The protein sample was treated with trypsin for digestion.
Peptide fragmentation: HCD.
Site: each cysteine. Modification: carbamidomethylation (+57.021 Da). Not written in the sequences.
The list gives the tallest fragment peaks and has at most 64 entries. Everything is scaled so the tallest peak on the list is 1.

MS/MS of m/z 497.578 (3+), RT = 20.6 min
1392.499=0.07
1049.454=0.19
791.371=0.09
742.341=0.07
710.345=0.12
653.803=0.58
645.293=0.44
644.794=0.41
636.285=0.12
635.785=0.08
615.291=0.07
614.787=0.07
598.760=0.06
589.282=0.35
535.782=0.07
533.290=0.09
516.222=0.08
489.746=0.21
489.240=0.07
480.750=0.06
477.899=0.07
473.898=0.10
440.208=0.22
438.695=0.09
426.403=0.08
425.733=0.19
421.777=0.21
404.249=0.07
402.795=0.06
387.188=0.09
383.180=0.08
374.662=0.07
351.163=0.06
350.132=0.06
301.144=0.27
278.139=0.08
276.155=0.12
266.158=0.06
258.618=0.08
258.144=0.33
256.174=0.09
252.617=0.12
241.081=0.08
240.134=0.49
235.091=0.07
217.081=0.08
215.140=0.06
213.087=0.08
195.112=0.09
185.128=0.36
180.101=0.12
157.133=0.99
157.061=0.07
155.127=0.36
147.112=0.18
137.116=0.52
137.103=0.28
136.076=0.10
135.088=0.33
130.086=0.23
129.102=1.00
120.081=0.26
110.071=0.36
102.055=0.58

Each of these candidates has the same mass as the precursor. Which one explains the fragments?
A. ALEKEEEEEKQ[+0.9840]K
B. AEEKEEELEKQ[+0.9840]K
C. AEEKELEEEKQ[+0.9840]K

A
b and y ions matched in the spectrum: 10 for A, 5 for B and 6 for C.

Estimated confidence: almost certain
Peak labels: Imm-E (102.055); y1-H2O (129.102); y1-NH3 (130.086); y1 (147.112); a2 (157.133); b2 (185.128); y4-H2O^2 (258.144); y2 (276.155); y6-H2O^2 (387.188); y3 (404.249); y11^3 (473.898); y4 (533.290); y9^2 (589.282); y10-H2O^2 (644.794); y10-NH3^2 (645.293); y10^2 (653.803); y11^2 (710.345); y6 (791.371); y8 (1049.454)